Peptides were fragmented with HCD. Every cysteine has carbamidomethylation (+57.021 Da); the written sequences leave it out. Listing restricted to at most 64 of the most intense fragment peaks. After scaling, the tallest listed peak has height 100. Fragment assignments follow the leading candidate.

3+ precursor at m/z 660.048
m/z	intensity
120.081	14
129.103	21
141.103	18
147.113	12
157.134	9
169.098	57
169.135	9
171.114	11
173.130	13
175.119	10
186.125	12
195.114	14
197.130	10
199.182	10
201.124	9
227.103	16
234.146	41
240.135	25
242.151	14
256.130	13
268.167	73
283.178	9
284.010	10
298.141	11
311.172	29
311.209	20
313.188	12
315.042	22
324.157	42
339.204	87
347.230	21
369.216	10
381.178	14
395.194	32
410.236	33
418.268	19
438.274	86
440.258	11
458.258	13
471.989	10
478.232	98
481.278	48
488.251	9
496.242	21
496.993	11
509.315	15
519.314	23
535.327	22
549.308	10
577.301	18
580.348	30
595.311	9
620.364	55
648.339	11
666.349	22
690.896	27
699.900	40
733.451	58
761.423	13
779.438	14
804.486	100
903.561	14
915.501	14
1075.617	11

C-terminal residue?
The residue is lysine (K).

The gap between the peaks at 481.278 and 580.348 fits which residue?
The gap is 99.070, which matches valine (V), residue mass 99.068.

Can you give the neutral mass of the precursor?
Computed: 1977.122 Da. Method: (m/z − 1.00728) × 3.

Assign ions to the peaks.
147.113 [y1] | 234.146 [y2] | 347.230 [y3] | 418.268 [y4] | 519.314 [y5] | 620.364 [y6] | 733.451 [y7] | 804.486 [y8] | 903.561 [y9] | 699.900 [y14++] | 240.135 [b3] | 311.172 [b4] | 481.278 [b6] | 580.348 [b7] | 129.103 [y1-H2O] | 201.124 [y4-NH3++] | 690.896 [y14-H2O++] | 283.178 [a4] | 242.151 [internal AVA] | 268.167 [internal PAV] | 298.141 [internal PEA] | 324.157 [internal PPE] | 339.204 [internal APAV] | 395.194 [internal PPEA] | 438.274 [internal PAVAV] | 496.242 [internal PPEAT] | 535.327 [internal PAVAVP] | 595.311 [internal PPEATV]

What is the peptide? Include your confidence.
1) AAPAVAVPPEATVAITTALSK | 98%

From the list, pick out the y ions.
y1, y2, y3, y4, y5, y6, y7, y8, y9 and y14.

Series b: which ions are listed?
b3, b4, b6 and b7.

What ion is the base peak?
m/z 804.486 represents y8, namely the last 8 residues (AITTALSK), charge 1+.

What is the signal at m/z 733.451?
m/z 733.451 = y7; the last 7 residues (ITTALSK), charge 1+.